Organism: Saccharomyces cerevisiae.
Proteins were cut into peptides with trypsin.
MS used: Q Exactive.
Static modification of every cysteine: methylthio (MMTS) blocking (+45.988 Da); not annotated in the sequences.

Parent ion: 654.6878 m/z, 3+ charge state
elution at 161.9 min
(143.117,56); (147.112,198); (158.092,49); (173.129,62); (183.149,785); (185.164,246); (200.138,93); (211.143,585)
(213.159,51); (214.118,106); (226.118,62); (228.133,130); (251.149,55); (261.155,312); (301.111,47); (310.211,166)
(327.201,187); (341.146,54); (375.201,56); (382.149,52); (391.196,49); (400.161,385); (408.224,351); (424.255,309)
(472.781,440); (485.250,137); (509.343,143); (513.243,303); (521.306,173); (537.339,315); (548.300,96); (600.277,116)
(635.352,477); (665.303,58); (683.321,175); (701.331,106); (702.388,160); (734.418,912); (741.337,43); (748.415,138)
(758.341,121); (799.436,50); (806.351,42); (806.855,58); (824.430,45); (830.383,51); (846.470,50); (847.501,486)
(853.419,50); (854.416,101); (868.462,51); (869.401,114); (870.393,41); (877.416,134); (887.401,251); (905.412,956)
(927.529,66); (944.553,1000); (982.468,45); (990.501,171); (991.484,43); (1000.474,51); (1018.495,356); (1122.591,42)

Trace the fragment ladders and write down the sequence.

Precursor m/z = 654.6878, charge = 3+, neutral mass = 1961.042 Da.

y ions in order from the C-terminus, measured from water plus a proton (19.018):
y1 147.112: +128.094 = K
y2 261.155: +114.043 = N
y3 408.224: +147.069 = F
y4 521.306: +113.082 = L/I
y5 635.352: +114.046 = N
y6 734.418: +99.066 = V
y7 847.501: +113.083 = L/I
y8 944.553: +97.052 = P
How far from the last y ion to MH+? 1017.50 = a gap, left open

b-ion ladder, read starting at the N-terminus, from a single proton (1.007):
b? 400.161: +399.154 = a gap, left open
b? 513.243: +113.082 = L/I
b? 600.277: +87.034 = S
b? 701.331: +101.054 = T
b? 905.412: +204.081 = possibly F + G (order not shown)
b? 1018.495: +113.083 = L/I

Result: [gap 399.154]LST[gap 204.081]LPLVNLFNK, incomplete where a mass is shown. L is written for L/I.

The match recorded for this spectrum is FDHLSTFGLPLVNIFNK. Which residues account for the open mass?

399.154 = FDH (calculated 399.154)
204.081 = FG (calculated 204.090)
The peptide's calculated mass is 1961.041 Da.

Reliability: very strong, 99%
Fragment ions: 147.112 [y1]; 183.149 [LP-CO internal]; 185.164 [LV-CO internal]; 200.138 [NI-CO internal]; 211.143 [LP internal]; 213.159 [LV internal]; 214.118 [VN internal]; 228.133 [NI internal]; 251.149 [HL internal]; 261.155 [y2]; 310.211 [PLV internal]; 327.201 [LVN internal]; 375.201 [NIF internal]; 382.149 [b3-H2O]; 391.196 [y3-NH3]; 400.161 [b3]; 408.224 [y3]; 424.255 [y7²⁺]; 472.781 [y8²⁺]; 485.250 [a4]; 513.243 [b4]; 521.306 [y4]; 537.339 [PLVNI internal]; 600.277 [b5]; 635.352 [y5]; 701.331 [b6]; 734.418 [y6]; 830.383 [b7-H2O]; 847.501 [y7]; 877.416 [a8]; 887.401 [b8-H2O]; 905.412 [b8]; 927.529 [y8-NH3]; 944.553 [y8]; 990.501 [a9]; 1018.495 [b9]